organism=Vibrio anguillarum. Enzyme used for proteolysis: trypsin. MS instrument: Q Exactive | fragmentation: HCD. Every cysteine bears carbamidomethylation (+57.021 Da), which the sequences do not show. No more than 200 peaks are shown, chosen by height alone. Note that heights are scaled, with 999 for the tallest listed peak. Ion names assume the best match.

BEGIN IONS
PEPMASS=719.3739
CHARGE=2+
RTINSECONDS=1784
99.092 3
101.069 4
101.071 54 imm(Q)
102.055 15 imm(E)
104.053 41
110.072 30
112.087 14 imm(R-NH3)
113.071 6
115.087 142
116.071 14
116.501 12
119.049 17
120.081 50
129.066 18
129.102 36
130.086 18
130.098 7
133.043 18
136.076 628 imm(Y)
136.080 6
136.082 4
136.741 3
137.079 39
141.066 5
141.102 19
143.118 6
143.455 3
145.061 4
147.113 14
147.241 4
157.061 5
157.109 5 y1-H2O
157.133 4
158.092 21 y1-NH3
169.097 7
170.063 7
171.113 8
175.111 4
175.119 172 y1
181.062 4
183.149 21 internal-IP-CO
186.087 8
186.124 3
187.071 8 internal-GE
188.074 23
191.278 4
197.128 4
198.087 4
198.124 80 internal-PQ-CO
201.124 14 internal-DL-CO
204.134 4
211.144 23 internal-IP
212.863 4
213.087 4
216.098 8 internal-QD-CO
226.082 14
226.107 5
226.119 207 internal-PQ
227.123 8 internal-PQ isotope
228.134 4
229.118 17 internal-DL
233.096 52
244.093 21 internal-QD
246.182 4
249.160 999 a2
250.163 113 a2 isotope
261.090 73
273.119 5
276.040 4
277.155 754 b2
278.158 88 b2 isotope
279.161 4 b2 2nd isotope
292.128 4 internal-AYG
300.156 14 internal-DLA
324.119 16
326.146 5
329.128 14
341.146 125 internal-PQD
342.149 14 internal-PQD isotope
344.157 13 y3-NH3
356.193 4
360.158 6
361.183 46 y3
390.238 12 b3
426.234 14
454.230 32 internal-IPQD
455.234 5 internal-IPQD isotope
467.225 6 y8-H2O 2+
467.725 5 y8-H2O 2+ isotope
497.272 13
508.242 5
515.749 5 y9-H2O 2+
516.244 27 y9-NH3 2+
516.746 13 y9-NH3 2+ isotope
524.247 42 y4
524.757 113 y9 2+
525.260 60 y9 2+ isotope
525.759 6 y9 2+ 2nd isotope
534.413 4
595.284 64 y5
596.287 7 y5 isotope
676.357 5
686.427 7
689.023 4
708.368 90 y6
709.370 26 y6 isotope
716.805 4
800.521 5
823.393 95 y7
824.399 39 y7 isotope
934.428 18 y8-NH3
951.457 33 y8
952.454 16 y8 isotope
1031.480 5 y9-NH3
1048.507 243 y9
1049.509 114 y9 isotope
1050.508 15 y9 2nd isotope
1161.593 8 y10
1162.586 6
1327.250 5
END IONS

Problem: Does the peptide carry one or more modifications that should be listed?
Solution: No modifications to list.

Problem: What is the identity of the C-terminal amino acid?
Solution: Arginine, R.

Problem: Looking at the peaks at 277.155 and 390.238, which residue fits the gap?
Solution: The gap comes to 113.083. The residue that fits is leucine or isoleucine (L/I), residue mass 113.084.

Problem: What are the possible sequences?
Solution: LYIPQDLAYGER
Est. probability: 99%
Next best: nothing close

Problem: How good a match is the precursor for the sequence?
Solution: Expected m/z 719.3723; deviation +2.3 ppm.

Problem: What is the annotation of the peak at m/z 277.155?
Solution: That's b2 at m/z 277.155, in other words the first 2 residues (LY), charge 1+.

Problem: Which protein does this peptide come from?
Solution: Peptidyl-prolyl cis-trans isomerase (DYL72_05485, A0A289GD43), residues 173 to 184 (not unique: other genes encoding it, 1).